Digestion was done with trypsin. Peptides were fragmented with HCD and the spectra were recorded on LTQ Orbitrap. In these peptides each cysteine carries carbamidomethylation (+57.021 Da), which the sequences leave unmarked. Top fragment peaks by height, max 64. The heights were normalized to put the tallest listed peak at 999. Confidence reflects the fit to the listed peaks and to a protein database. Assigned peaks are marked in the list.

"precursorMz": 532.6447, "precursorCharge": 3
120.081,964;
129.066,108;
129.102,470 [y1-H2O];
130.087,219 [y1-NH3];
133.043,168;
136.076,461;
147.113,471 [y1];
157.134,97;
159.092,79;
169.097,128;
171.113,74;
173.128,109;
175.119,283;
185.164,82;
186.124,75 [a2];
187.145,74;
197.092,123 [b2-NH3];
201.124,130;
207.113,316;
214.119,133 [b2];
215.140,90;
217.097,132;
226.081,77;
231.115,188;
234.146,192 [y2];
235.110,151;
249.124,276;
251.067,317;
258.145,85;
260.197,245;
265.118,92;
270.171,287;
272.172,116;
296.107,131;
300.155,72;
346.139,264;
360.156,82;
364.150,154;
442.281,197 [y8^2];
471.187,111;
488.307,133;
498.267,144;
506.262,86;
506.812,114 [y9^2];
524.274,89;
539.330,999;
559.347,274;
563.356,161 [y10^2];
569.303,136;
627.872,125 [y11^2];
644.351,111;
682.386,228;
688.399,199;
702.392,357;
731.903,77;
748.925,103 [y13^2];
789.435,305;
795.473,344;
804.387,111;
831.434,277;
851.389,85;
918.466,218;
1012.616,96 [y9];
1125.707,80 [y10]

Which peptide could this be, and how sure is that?
VNQEIEIRPGIISK
Posterior probability: 0.99